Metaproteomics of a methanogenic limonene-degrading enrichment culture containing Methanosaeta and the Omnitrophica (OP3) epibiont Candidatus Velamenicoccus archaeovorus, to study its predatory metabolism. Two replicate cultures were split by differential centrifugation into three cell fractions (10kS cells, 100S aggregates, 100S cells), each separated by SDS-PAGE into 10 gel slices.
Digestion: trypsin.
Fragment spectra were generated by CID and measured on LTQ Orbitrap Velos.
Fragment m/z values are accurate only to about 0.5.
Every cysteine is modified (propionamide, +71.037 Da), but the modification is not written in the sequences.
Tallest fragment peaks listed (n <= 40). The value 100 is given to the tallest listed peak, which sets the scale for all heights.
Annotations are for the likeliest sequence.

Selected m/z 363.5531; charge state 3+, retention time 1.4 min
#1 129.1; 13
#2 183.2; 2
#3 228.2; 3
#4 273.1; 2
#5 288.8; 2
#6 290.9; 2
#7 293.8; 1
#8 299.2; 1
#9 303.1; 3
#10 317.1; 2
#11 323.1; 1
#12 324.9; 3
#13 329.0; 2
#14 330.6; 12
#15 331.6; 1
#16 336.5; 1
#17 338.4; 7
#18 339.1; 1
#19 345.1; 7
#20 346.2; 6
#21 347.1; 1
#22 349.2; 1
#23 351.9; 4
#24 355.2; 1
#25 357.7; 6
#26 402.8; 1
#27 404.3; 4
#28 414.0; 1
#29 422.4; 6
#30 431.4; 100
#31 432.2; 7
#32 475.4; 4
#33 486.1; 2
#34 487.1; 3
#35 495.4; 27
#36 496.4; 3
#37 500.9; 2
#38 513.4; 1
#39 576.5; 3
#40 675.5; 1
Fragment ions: 431.4 -> y8^2+, 495.4 -> y9^2+, 330.6 -> y9^3+, 338.4 -> y6^2+, 422.4 -> y8-H2O^2+, 475.4 -> y4, 404.3 -> y3, 228.2 -> b2, 576.5 -> y5, 288.8 -> y5^2+, 513.4 -> b5, 675.5 -> y6
Rank 1: VKGEVTATKR
Conf.: confident, 99%
Modifications: none
Calculated mass: 1087.6350 Da
Error: +2.3 ppm
Bond coverage: 6 of 9
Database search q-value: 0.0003